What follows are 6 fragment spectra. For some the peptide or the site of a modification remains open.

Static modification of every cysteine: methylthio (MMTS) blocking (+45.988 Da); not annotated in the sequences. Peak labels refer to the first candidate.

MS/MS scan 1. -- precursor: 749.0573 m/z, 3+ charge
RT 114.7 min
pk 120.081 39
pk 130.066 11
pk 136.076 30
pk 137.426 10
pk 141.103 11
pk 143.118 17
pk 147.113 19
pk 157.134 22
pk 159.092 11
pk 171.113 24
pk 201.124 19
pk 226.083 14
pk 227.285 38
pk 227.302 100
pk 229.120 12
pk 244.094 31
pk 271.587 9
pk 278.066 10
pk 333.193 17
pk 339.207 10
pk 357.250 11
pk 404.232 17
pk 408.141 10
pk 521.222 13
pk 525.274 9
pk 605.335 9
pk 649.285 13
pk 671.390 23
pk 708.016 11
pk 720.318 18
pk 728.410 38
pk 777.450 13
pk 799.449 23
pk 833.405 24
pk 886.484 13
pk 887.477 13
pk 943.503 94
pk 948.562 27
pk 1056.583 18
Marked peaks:
m/z 136.076: Imm-Y
m/z 143.118: internal IG-28
m/z 147.113: y1
m/z 157.134: a2
m/z 159.092: Imm-W
m/z 171.113: internal IG
m/z 201.124: internal LD-28
m/z 229.120: internal LD
m/z 244.094: internal QD
m/z 333.193: y2
m/z 404.232: y3
m/z 408.141: internal DYE
m/z 521.222: internal DYEL
m/z 671.390: y6
m/z 720.318: b6
m/z 728.410: y7
m/z 799.449: y8
m/z 833.405: b7
m/z 886.484: y9
m/z 943.503: y10
m/z 1056.583: y11
Peptide: ALQDYELLDQIGSAGPGLAWK
Confidence: 99%

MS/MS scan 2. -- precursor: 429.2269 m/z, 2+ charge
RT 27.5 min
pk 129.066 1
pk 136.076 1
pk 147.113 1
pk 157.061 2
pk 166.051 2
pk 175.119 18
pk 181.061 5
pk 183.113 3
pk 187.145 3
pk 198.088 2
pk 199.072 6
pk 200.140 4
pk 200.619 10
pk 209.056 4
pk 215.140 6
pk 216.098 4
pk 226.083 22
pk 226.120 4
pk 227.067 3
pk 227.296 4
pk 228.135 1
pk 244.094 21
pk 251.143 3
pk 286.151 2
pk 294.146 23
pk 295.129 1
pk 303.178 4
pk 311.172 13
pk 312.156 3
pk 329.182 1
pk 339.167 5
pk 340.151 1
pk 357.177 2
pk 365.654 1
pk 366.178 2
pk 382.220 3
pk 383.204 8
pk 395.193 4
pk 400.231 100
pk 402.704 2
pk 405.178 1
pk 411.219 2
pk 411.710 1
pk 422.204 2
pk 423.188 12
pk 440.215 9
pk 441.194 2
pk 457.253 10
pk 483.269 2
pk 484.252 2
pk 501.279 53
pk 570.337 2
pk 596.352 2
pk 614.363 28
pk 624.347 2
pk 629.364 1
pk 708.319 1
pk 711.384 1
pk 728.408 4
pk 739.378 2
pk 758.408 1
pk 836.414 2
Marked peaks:
m/z 175.119: y1
m/z 187.145: internal IT-28
m/z 200.140: internal NI-28
m/z 215.140: internal IT
m/z 216.098: a2
m/z 226.083: b2-18
m/z 226.120: internal PQ
m/z 227.067: b2-17
m/z 228.135: internal NI
m/z 244.094: b2
m/z 251.143: y4(2+)
m/z 286.151: y2-17
m/z 303.178: y2
m/z 329.182: a3
m/z 339.167: b3-18
m/z 340.151: b3-17
m/z 357.177: b3
m/z 382.220: y3-18
m/z 383.204: y3-17
m/z 400.231: y3
m/z 440.215: b4-18
m/z 483.269: y4-18
m/z 484.252: y4-17
m/z 501.279: y4
m/z 596.352: y5-18
m/z 614.363: y5
m/z 711.384: y6-17
m/z 728.408: y6
Peptide: ENITPQR
Confidence: 99%

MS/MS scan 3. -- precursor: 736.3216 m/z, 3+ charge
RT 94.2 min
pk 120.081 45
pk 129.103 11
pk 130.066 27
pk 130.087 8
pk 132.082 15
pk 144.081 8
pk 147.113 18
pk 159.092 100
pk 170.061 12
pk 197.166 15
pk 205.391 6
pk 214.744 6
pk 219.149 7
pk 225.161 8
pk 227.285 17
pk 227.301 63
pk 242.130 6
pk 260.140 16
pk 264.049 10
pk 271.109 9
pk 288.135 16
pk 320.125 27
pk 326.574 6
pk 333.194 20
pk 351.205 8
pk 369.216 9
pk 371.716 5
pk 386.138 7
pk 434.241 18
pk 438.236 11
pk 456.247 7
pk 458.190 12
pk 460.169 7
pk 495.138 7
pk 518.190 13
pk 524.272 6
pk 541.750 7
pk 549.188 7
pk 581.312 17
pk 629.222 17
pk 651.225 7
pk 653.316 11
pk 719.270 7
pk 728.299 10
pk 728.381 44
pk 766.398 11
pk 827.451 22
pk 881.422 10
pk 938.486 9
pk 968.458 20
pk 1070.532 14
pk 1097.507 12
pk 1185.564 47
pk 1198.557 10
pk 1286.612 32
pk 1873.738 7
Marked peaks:
m/z 120.081: Imm-F
m/z 129.103: y1-18
m/z 130.087: y1-17
m/z 147.113: y1
m/z 320.125: b3
m/z 524.272: y4
m/z 653.316: y5
m/z 766.398: y6
m/z 881.422: y7
m/z 968.458: y8
m/z 1097.507: y9
m/z 1198.557: y10
Peptide: GDFVDESSATTESDIEETFK
Confidence: 45%
Lower-ranked matches: GDFVDESSATTESDLEETFK (prob. 45%)

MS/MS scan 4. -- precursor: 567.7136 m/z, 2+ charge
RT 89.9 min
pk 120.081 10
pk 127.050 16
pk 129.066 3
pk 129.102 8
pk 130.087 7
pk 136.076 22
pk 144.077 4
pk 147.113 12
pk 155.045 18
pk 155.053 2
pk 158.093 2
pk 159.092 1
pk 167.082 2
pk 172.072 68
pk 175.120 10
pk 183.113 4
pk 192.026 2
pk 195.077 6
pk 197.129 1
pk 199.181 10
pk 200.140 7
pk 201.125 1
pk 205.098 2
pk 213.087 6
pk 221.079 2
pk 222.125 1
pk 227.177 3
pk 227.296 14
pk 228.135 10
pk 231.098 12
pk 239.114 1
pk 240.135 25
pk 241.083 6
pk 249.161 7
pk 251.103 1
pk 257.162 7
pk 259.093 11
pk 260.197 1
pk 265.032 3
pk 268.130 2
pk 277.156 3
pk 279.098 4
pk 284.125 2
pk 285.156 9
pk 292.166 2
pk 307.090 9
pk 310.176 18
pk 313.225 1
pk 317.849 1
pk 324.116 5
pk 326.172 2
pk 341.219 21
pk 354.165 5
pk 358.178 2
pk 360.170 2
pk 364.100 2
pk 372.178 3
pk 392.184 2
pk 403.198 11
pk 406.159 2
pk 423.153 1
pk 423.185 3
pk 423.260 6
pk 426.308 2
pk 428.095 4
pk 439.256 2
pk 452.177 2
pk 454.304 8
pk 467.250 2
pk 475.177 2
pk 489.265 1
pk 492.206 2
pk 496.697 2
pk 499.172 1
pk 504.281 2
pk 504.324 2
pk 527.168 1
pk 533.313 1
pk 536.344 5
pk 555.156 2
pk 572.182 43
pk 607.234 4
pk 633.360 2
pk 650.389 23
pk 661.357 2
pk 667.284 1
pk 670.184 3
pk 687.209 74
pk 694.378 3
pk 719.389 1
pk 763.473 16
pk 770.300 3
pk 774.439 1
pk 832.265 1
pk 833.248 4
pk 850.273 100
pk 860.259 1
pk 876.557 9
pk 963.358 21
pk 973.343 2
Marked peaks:
m/z 136.076: Imm-Y
m/z 144.077: a2
m/z 155.045: b2-17
m/z 158.093: y1-17
m/z 172.072: b2
m/z 175.120: y1
m/z 200.140: internal NI-28
m/z 228.135: internal NI
m/z 249.161: internal IY-28
m/z 251.103: internal YD-28
m/z 257.162: a3
m/z 265.032: internal DC
m/z 268.130: b3-17
m/z 277.156: internal IY
m/z 279.098: internal YD
m/z 285.156: b3
m/z 307.090: y2-17
m/z 324.116: y2
m/z 364.100: internal DCV
m/z 392.184: internal IYD
m/z 406.159: y3-17
m/z 423.185: y3
m/z 428.095: internal YDC
m/z 555.156: y4-17
m/z 572.182: y4
m/z 670.184: y5-17
m/z 687.209: y5
m/z 832.265: y6-18
m/z 833.248: y6-17
m/z 850.273: y6
m/z 963.358: y7
Peptide: GNIYDCVCR
Confidence: 99%

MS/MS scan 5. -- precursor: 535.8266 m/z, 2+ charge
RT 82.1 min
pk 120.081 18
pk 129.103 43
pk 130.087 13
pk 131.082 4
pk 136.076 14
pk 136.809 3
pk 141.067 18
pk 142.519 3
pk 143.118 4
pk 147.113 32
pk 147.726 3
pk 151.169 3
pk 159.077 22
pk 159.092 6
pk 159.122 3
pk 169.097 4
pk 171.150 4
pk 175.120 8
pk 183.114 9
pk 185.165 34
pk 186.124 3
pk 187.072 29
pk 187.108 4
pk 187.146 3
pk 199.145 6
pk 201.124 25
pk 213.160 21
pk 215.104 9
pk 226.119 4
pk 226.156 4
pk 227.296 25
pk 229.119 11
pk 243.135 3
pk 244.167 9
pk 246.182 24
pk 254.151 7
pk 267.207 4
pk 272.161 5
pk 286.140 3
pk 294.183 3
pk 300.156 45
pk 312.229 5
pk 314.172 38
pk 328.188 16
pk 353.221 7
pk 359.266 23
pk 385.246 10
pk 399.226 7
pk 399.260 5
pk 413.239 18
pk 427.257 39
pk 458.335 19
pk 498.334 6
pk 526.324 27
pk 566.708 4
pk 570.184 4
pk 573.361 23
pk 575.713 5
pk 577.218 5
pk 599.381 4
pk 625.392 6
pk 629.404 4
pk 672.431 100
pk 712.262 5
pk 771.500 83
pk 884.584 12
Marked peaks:
m/z 129.103: y1-18
m/z 130.087: y1-17
m/z 147.113: y1
m/z 159.077: a2
m/z 171.150: internal VV-28
m/z 185.165: internal IV-28
m/z 187.072: b2
m/z 187.108: internal VD-28
m/z 199.145: internal VV
m/z 201.124: internal DI-28
m/z 213.160: internal IV
m/z 215.104: internal VD
m/z 229.119: internal DI
m/z 246.182: y2
m/z 272.161: a3
m/z 300.156: b3
m/z 312.229: internal IVV
m/z 314.172: internal VVD
m/z 328.188: internal DIV
m/z 359.266: y3
m/z 399.226: b4
m/z 413.239: internal VVDV
m/z 427.257: internal DIVV
m/z 458.335: y4
m/z 573.361: y5
m/z 672.431: y6
m/z 771.500: y7
m/z 884.584: y8
Peptide: ADIVVDVLVK
Confidence: 99%

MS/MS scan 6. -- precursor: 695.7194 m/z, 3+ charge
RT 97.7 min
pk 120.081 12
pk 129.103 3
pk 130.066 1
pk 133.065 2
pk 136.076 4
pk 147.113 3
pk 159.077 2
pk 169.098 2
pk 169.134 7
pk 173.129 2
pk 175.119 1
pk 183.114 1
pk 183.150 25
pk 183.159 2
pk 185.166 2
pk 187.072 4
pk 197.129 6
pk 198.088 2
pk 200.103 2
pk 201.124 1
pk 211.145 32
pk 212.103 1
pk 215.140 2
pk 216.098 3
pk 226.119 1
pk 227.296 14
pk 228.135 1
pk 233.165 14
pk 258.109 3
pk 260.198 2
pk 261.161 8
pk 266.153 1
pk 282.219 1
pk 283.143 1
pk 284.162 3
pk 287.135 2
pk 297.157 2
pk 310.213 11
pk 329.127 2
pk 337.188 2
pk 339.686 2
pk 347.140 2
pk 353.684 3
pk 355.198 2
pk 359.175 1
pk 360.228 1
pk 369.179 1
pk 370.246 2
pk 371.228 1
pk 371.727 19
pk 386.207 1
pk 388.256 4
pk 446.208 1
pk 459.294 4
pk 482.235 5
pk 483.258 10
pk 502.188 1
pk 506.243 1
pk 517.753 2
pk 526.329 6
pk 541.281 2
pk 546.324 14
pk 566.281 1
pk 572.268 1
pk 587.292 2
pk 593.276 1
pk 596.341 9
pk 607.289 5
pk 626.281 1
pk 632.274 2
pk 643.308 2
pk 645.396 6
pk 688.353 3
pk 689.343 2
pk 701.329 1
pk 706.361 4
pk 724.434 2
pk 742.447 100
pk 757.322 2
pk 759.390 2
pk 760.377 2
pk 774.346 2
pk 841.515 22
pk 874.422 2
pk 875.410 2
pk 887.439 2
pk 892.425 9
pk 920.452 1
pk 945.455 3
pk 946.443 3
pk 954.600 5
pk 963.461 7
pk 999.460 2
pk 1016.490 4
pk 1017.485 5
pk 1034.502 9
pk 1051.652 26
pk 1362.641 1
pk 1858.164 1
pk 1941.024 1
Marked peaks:
m/z 120.081: Imm-F
m/z 129.103: y1-18
m/z 147.113: y1
m/z 159.077: internal SA
m/z 169.098: internal AP
m/z 169.134: internal VP-28
m/z 173.129: internal TV-28
m/z 183.114: internal TV-18
m/z 183.150: internal PI-28
m/z 187.072: internal AD
m/z 197.129: internal VP
m/z 198.088: internal NT-18
m/z 200.103: internal AQ
m/z 201.124: internal TV
m/z 211.145: internal PI
m/z 216.098: internal NT
m/z 233.165: a2
m/z 258.109: internal ADA
m/z 260.198: y2
m/z 261.161: b2
m/z 266.153: internal PVS-18
m/z 284.162: internal PVS
m/z 287.135: internal SAQ
m/z 310.213: internal PIV
m/z 329.127: internal MNT-18
m/z 347.140: internal MNT
m/z 355.198: internal PVSA
m/z 359.175: internal IMN
m/z 370.246: y3-18
m/z 371.228: y3-17
m/z 371.727: y7(2+)
m/z 386.207: internal NTVA
m/z 388.256: y3
m/z 446.208: internal MNTV
m/z 459.294: y4
m/z 483.258: internal PVSAQ
m/z 506.243: b4
m/z 526.329: y10(2+)
m/z 546.324: y5
m/z 596.341: internal PVSAQL
m/z 607.289: b5
m/z 645.396: y6
m/z 688.353: b6-18
m/z 706.361: b6
m/z 724.434: y7-18
m/z 742.447: y7
m/z 759.390: b7-18
m/z 760.377: b7-17
m/z 841.515: y8
m/z 874.422: b8-18
m/z 892.425: b8
m/z 945.455: b9-18
m/z 946.443: b9-17
m/z 954.600: y9
m/z 963.461: b9
m/z 1016.490: b10-18
m/z 1017.485: b10-18 isotope
m/z 1034.502: b10
m/z 1051.652: y10
Peptide: FIMNTVADAAPIVPVSAQLK
Confidence: 99%

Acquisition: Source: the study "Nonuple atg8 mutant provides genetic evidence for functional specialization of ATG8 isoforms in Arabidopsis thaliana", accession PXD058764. The sample originates from Arabidopsis thaliana. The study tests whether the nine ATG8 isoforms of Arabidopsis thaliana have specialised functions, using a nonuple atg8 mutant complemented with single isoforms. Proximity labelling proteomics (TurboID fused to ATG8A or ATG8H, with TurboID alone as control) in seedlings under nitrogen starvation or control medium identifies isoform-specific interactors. Conditions of this sample: strain: Col-0; material: seedlings, 7-day-old; extract: streptavidin pull-down of biotinylated proteins, on-bead trypsin digest. enzyme=trypsin. Measured on Orbitrap Exploris 480 (HCD).